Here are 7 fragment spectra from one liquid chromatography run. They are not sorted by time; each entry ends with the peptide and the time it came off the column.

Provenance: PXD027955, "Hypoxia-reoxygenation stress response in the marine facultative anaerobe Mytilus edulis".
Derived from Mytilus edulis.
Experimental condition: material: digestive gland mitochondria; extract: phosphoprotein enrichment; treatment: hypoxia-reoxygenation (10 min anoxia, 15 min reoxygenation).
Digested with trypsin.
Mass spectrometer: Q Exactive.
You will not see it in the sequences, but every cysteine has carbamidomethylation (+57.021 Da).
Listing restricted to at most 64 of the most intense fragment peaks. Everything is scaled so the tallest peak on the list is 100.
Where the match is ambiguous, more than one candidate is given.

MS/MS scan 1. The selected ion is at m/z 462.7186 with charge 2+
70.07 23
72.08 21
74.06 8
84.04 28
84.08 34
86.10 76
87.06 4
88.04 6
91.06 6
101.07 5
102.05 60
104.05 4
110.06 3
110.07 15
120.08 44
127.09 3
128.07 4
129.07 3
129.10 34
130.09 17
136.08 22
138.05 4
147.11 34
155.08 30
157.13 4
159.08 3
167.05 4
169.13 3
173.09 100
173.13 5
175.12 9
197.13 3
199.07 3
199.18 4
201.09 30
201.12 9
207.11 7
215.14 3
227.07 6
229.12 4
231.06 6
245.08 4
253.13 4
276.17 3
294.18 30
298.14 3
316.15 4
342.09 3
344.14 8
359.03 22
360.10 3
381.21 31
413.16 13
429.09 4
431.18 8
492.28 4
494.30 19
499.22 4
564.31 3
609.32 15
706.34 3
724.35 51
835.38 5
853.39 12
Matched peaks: 147.11 -> y1 +K | 294.18 -> y2 +F | 381.21 -> y3 +S | 494.30 -> y4 +L | 609.32 -> y5 +D | 724.35 -> y6 +D | 853.39 -> y7 +E | 201.09 -> b2 +AE | 129.10 -> y1-18 | 130.09 -> y1-17 | 276.17 -> y2-18 | 706.34 -> y6-18 | 835.38 -> y7-18 | 173.09 -> a2 | 201.12 -> int(LS) | 227.07 -> int(ED-18) | 229.12 -> int(DL) | 231.06 -> int(DD) | 245.08 -> int(ED) | 298.14 -> int(DLS-18) | 316.15 -> int(DLS) | 342.09 -> int(EDD-18) | 344.14 -> int(DDL) | 360.10 -> int(EDD) | 431.18 -> int(DDLS) | 84.04 -> immonium E-18 | 84.08 -> immonium K-17 | 86.10 -> immonium L/I | 88.04 -> immonium D | 102.05 -> immonium E | 120.08 -> immonium F
Best match: AEDDLSFK (0.99)
RT (min): 56.7

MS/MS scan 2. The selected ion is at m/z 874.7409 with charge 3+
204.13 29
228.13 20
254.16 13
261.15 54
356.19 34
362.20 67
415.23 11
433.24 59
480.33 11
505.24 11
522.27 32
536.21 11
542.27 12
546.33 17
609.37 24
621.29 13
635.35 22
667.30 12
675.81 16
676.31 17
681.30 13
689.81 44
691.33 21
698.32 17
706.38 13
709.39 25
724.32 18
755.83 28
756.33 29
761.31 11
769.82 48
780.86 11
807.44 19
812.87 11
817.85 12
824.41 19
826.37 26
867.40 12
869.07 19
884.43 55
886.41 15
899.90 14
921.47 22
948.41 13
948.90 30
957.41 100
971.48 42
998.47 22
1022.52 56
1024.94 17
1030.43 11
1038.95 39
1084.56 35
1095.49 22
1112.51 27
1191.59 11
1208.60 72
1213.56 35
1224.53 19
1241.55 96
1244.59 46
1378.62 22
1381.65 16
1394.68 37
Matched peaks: 204.13 -> y2 +GK | 261.15 -> y3 +G | 362.20 -> y4 +T | 433.24 -> y5 +A | 546.33 -> y6 +I | 709.39 -> y7 +Y | 824.41 -> y8 +D | 971.48 -> y9 +F | 1084.56 -> y10 +L | 1244.59 -> y11 +C | 1381.65 -> y12 +H | 691.33 -> y12^2 | 812.87 -> y14^2 +NE | 254.16 -> b2 +RP | 480.33 -> b4 +LL | 609.37 -> b5 +E | 884.43 -> b7 +CD | 998.47 -> b8 +N | 1112.51 -> b9 +N | 1241.55 -> b10 +E | 621.29 -> b10^2 | 1378.62 -> b11 +H | 689.81 -> b11^2 | 769.82 -> b12^2 +C | 826.37 -> b13^2 +L | 899.90 -> b14^2 +F | 957.41 -> b15^2 +D | 1038.95 -> b16^2 +Y | 1095.49 -> b17^2 +I | 415.23 -> y5-18 | 867.40 -> b7-17 | 1224.53 -> b10-17 | 681.30 -> b11-17^2 | 761.31 -> b12-17^2 | 817.85 -> b13-17^2 | 948.41 -> b15-18^2 | 948.90 -> b15-17^2 | 1030.43 -> b16-17^2 | 1213.56 -> a10 | 869.07 -> precursor-17^3 | 536.21 -> int(CLFD)
Best match: RPLLECDNNEHCLFDYIATGGK (0.99)
Probable second peptide in the scan: LNQWWTNTAINNFK (2+, m/z 875.44): 228.13 -> b2 | 356.19 -> b3 | 522.27 -> y4 | 542.27 -> b4 | 635.35 -> y5 | 706.38 -> y6 | 807.44 -> y7 | 921.47 -> y8 | 1022.52 -> y9 | 1208.60 -> y10 | 1394.68 -> y11
RT (min): 105.5

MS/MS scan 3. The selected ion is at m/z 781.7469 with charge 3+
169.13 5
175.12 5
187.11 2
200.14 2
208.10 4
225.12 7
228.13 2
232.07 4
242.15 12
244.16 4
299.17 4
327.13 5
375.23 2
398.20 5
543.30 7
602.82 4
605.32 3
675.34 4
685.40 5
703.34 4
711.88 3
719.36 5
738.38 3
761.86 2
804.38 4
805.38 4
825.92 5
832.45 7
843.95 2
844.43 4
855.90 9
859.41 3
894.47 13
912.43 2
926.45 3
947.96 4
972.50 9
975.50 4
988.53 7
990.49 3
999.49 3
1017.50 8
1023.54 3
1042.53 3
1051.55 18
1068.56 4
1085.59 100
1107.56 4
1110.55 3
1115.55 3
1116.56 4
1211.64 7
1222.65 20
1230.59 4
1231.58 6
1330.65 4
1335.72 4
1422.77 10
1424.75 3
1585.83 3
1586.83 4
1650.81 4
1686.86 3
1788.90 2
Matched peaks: 175.12 -> y1 +R | 375.23 -> y3 +LS | 605.32 -> y5 +TE | 719.36 -> y6 +N | 832.45 -> y7 +I | 988.53 -> y9 +GV | 1085.59 -> y10 +P | 543.30 -> y10^2 | 1222.65 -> y11 +H | 1335.72 -> y12 +L | 1422.77 -> y13 +S | 711.88 -> y13^2 | 1585.83 -> y14 +Y | 1686.86 -> y15 +T | 843.95 -> y15^2 | 894.47 -> y16^2 +T | 972.50 -> y18^2 +GV | 1051.55 -> y20^2 +GT | 242.15 -> b2 +LQ | 299.17 -> b3 +G | 1068.56 -> y10-17 | 602.82 -> y11-18^2 | 1042.53 -> y20-18^2 | 225.12 -> b2-17 | 990.49 -> b10-18 | 200.14 -> int(IN-28) | 228.13 -> int(IN) | 1586.83 -> y14 iso1
Best match: LQGTGVTTYSLHPGVINTELSR (0.99)
RT (min): 82.6

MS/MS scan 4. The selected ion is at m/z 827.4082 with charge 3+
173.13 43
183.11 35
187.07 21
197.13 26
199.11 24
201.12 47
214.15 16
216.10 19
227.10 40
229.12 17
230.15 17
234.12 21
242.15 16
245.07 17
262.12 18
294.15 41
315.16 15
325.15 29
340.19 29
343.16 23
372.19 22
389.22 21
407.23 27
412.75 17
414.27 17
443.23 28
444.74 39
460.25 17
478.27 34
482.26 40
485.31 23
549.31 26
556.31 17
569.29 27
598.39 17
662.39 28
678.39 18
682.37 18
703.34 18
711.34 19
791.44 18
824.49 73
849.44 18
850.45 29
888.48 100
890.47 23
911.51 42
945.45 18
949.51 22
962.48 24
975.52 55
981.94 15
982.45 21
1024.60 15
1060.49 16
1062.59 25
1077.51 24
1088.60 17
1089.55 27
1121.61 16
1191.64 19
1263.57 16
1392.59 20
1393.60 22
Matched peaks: 294.15 -> y2 +M(ox)K | 407.23 -> y3 +I | 478.27 -> y4 +A | 549.31 -> y5 +A | 662.39 -> y6 +L | 791.44 -> y7 +E | 888.48 -> y8 +P | 444.74 -> y8^2 | 975.52 -> y9 +S | 1088.60 -> y10 +L | 242.15 -> b2 +QL | 389.22 -> b3 +F | 460.25 -> b4 +A | 962.48 -> b9 | 1077.51 -> b10 +D | 1263.57 -> b12 +EG | 1392.59 -> b13 +E | 230.15 -> y2-64 | 414.27 -> y4-64 | 485.31 -> y5-64 | 824.49 -> y8-64 | 412.75 -> y8-64^2 | 911.51 -> y9-64 | 1024.60 -> y10-64 | 372.19 -> b3-17 | 443.23 -> b4-17 | 556.31 -> b5-17 | 703.34 -> b6-17 | 945.45 -> b9-17 | 1060.49 -> b10-17 | 214.15 -> a2 | 340.19 -> int(PEL) | 482.26 -> int(PELAA) | 1393.60 -> b13 iso1
Best match: QLFALM(ox)GNADEGELSPELAAIM(ox)K (0.99)
RT (min): 123.8

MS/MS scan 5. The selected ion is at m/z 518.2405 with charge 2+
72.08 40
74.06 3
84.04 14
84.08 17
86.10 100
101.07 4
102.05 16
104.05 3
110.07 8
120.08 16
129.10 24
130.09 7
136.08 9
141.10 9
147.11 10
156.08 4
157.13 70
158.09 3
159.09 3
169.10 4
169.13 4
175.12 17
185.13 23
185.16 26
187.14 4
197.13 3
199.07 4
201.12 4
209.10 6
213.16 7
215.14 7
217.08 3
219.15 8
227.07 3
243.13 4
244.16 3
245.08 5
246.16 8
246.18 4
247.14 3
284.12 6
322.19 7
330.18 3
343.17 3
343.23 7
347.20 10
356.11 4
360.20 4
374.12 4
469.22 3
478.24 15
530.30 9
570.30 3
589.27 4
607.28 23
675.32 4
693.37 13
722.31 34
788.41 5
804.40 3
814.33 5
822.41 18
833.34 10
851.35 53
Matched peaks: 175.12 -> y1 +R | 246.16 -> y2 +A | 347.20 -> y3 +T | 478.24 -> y4 +M | 607.28 -> y5 +E | 722.31 -> y6 +D | 851.35 -> y7 +E | 185.13 -> b2 +AL | 158.09 -> y1-17 | 330.18 -> y3-17 | 589.27 -> y5-18 | 833.34 -> y7-18 | 157.13 -> a2 | 215.14 -> int(LE-28) | 217.08 -> int(ED-28) | 227.07 -> int(ED-18) | 243.13 -> int(LE) | 245.08 -> int(ED) | 356.11 -> int(EDE-18) | 374.12 -> int(EDE) | 74.06 -> immonium T | 84.04 -> immonium E-18 | 86.10 -> immonium L/I | 102.05 -> immonium E | 104.05 -> immonium M
Best match: ALEDEMTAR (0.99)
RT (min): 54.4

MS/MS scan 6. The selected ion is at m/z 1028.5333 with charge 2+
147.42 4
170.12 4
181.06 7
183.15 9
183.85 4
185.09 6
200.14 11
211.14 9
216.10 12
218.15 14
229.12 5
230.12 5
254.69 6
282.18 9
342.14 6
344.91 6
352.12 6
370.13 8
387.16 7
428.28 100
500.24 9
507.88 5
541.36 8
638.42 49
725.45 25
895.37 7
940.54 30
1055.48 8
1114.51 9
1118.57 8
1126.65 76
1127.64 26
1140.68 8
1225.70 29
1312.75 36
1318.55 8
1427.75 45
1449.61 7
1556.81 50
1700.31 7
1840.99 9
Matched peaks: 218.15 -> y2 +AK | 428.28 -> y4 +PL | 541.36 -> y5 +L | 638.42 -> y6 +P | 725.45 -> y7 +S | 940.54 -> y9 +SQ | 1126.65 -> y11 +VS | 1225.70 -> y12 +V | 1312.75 -> y13 +S | 1427.75 -> y14 +D | 1556.81 -> y15 +E | 1840.99 -> y18 +GNL | 216.10 -> b2 +SQ | 387.16 -> b4 +GN | 500.24 -> b5 +L | 200.14 -> y2-18 | 370.13 -> b4-17 | 183.15 -> int(PL-28) | 185.09 -> int(SP) | 211.14 -> int(PL) | 282.18 -> int(PLA)
Best match: SQGNLEDSVVSSQSPLPLAK (0.99)
RT (min): 92.1

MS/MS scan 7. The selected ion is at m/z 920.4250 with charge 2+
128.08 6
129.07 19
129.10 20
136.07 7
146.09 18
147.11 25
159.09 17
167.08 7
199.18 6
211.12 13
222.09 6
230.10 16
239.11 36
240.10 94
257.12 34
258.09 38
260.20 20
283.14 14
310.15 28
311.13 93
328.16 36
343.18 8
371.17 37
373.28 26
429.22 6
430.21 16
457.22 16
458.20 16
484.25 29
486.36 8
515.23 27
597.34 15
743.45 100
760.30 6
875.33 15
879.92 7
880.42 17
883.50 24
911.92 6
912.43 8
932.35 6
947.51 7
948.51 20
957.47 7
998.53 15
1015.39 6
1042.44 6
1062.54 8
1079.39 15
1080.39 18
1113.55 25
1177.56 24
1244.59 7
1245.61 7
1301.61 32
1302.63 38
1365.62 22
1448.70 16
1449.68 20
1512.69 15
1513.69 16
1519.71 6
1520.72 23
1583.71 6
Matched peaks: 147.11 -> y1 +K | 260.20 -> y2 +L | 373.28 -> y3 +L | 486.36 -> y4 +I | 743.45 -> y6 +PC | 947.51 -> y8 +GM(ox) | 1062.54 -> y9 +D | 1177.56 -> y10 +D | 1365.62 -> y12 +GM | 1512.69 -> y13 +F | 1583.71 -> y14 +A | 257.12 -> b2 +QQ | 328.16 -> b3 +A | 129.10 -> y1-18 | 883.50 -> y8-64 | 998.53 -> y9-64 | 1244.59 -> y11-64 | 1448.70 -> y13-64 | 239.11 -> b2-18 | 240.10 -> b2-17 | 310.15 -> b3-18 | 311.13 -> b3-17 | 457.22 -> b4-18 | 458.20 -> b4-17 | 515.23 -> b5-17 | 760.30 -> b7-18 | 875.33 -> b8-18 | 932.35 -> b9-18 | 1079.39 -> b10-18 | 1080.39 -> b10-17 | 911.92 -> precursor-17^2 | 230.10 -> int(PC-28) | 258.09 -> int(PC) | 371.17 -> int(PCI) | 484.25 -> int(PCIL) | 597.34 -> int(PCILL) | 1513.69 -> y13 iso1
Best match: QQAFGMDDGM(ox)PCILLK (0.99)
RT (min): 102.2